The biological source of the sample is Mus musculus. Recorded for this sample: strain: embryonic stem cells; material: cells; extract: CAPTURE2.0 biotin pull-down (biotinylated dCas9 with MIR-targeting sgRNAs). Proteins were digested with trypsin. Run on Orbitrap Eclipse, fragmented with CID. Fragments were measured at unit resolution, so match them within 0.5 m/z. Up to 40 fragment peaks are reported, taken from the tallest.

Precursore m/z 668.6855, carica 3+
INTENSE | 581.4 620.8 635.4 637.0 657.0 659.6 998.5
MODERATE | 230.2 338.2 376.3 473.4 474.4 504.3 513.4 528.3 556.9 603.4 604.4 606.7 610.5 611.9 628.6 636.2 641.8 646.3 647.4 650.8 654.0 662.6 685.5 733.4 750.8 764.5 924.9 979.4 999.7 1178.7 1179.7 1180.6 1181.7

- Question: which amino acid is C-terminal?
  Lysine [K].

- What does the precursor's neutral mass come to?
  The neutral mass is 2003.035 Da, from (m/z − 1.00728) × 3.

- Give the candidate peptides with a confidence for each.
  (+229.16)-RMEELHSQEMQK(+229.16)
Certainty: firm, 99%

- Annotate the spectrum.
  y3 (635.4), b8 2+ (620.8), b3 (646.3), b9 2+ (685.5), b6 2+ (513.4), y2 (504.3), p-H2O 3+ (662.6), y4 (764.5), y1 (376.3), y6 (979.4), b10 2+ (750.8), b8-H2O 2+ (611.9), y3 13C (636.2), b7 2+ (556.9)

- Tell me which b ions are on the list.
  b3, b6, b7, b8, b9 and b10.

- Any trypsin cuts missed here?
  missed=1; after R1.

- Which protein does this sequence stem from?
  Splicing factor, proline- and glutamine-rich (Sfpq, Q8VIJ6), residues 540 to 551.